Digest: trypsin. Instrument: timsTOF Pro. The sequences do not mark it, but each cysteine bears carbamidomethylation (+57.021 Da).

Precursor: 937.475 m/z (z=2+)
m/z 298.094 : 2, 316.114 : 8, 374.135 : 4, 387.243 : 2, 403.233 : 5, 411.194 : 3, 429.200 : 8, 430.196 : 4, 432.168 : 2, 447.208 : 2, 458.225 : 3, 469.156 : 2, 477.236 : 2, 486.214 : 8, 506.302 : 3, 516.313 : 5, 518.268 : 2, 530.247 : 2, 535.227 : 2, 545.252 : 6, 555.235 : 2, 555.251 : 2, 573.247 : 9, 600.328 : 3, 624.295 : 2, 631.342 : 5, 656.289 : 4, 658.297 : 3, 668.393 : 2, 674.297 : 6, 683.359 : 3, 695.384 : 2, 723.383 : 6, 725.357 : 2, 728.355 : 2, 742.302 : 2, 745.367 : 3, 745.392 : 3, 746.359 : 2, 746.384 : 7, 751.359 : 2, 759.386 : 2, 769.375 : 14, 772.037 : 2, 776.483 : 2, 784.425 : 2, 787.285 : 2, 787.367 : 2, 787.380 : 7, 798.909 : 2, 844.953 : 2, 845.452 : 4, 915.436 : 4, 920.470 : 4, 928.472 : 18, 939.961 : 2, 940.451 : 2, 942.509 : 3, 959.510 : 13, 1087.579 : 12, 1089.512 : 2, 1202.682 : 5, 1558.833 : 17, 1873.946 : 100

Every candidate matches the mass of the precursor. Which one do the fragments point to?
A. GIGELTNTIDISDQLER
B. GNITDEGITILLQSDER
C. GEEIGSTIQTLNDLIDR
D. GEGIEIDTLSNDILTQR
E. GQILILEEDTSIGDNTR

C
Matched fragment ions of the b and y series: 1 for A, 0 for B, 15 for C, 3 for D and 1 for E.

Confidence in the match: confident, 99%
Ions assigned:
  316.114 b3
  403.233 y3
  411.194 b4-H2O
  429.200 b4
  458.225 a5
  486.214 b5
  516.313 y4
  545.252 a6
  555.235 b6-H2O
  573.247 b6
  631.342 y5
  656.289 b7-H2O
  674.297 b7
  723.383 y13(2+)
  728.355 y6-NH3
  745.392 y6
  759.386 a8
  769.375 b8-H2O
  787.380 b8
  915.436 b9
  928.472 prec-H2O(2+)
  959.510 y8
  1087.579 y9
  1558.833 y14
  1873.946 prec